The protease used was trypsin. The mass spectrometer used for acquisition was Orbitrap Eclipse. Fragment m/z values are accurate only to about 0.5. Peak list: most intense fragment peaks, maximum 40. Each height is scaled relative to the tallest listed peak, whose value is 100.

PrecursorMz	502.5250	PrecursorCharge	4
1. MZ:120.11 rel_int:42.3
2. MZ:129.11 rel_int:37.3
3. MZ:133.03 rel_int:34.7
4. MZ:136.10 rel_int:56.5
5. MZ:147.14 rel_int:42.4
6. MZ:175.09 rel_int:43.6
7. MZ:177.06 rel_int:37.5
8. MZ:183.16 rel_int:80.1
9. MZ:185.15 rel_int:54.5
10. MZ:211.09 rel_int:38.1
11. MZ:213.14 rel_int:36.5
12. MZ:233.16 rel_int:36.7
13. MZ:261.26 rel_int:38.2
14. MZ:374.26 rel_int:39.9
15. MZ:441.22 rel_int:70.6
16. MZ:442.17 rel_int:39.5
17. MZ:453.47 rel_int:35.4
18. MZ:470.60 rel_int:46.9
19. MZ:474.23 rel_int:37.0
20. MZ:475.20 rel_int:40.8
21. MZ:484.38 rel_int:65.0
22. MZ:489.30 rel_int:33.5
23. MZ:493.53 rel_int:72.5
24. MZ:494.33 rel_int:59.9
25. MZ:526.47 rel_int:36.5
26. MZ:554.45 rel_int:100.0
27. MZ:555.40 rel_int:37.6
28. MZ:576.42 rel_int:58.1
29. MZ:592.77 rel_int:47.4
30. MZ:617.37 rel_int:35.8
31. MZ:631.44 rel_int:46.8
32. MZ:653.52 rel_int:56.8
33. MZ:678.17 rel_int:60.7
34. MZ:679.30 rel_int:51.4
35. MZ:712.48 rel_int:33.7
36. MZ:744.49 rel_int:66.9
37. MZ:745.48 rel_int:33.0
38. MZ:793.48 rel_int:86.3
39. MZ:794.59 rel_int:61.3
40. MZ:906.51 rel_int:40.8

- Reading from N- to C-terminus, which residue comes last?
  The residue is lysine (K).

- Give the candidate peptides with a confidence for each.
  1) RNVAIVGIDAVQFHEPNK	99%

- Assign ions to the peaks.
  120.11 = F immonium, 129.11 = a1 or y1-H2O, 136.10 = b2++, 147.14 = y1, 261.26 = y2, 441.22 = b4, 554.45 = b5, 555.40 = b5 M+1, 592.77 = y10++, 653.52 = b6, 678.17 = y12++

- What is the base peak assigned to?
  The ion b5 accounts for m/z 554.45: the first 5 residues (RNVAI), charge 1+.

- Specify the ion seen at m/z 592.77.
  Peak at m/z 592.77, assigned y10++: the last 10 residues (DAVQFHEPNK), charge 2+.